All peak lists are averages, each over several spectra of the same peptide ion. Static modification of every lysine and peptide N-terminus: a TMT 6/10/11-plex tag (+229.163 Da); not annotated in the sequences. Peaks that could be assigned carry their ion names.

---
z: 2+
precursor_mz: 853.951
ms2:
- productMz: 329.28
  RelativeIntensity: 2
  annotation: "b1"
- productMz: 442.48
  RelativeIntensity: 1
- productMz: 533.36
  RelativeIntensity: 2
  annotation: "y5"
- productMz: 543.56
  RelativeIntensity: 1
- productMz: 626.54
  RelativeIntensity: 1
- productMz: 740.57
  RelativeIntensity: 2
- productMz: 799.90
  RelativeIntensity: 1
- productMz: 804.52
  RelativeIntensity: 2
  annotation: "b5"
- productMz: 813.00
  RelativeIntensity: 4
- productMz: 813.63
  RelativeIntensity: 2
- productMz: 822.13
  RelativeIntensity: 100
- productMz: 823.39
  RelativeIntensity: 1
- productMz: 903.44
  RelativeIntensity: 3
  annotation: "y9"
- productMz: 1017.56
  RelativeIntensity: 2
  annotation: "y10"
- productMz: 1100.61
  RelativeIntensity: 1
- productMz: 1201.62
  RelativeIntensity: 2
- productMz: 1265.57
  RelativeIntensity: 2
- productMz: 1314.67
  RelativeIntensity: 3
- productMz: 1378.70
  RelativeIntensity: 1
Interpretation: VLTM(ox)NPSGELSSAR, highly likely, 90%
Mods: oxidation on M4
Chemical formula: C68[13C]4H124N19[15N]O25S
Protein match: Phenylalanine/tyrosine ammonia-lyase (PAL1, Q8VXG7)
Protein positions: 534-547
Taxon: Zea mays

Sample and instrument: Organism: Zea mays. Note that fragmentation was by CID. The fragment scans are low resolution (about ±0.5 m/z).